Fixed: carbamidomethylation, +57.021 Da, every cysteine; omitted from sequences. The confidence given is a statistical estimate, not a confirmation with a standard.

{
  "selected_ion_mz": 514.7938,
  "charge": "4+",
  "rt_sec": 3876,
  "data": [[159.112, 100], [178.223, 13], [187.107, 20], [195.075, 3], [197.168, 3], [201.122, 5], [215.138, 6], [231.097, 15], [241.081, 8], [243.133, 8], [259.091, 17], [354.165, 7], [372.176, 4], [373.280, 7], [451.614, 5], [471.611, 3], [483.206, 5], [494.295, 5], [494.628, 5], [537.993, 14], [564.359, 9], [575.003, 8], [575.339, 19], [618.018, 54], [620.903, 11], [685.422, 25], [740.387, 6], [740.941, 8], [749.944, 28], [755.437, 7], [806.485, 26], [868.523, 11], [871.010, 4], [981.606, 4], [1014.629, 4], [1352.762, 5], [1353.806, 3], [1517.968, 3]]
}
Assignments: 373.28: y3 | 1014.63: y8 | 564.36: y9^2 | 620.90: y10^2 | 685.42: y11^2 | 749.94: y12^2 | 806.49: y13^2 | 537.99: y13^3 | 871.01: y14^2 | 187.11: b2 | 868.52: y7-H2O | 740.94: y12-H2O^2 | 159.11: a2 | 215.14: internal EL-CO | 231.10: internal EE-CO | 241.08: internal EE-H2O | 243.13: internal EL | 259.09: internal EE | 354.17: internal EEL-H2O | 372.18: internal EEL
Top hit: SVEELEELLKERLDLIK [high, 99%]
Modified residues: none | Molecular formula: C91H158N22O31 | Mass error: -0.1 ppm | Bond coverage: 9 of 16 | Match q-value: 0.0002 | Precursor neutral mass: 2055.146 Da | Residues the ladder does not order: S1-V2, K10-D14, L15-K17

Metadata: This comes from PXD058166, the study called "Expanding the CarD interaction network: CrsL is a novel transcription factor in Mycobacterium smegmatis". Organism of origin: Mycolicibacterium smegmatis. Sample conditions: material: cells; genotype: CarD-FLAG; treatment: anhydrotetracycline induction; dose: 1 ng/mL anhydrotetracycline; time: stationary phase (24 h); medium: Middlebrook 7H9 with 0.2% glycerol and 0.05% Tween 80; extract: anti-FLAG immunoprecipitation eluate. The protease here was trypsin. Spectra from Orbitrap Fusion Lumos, fragmentation method HCD.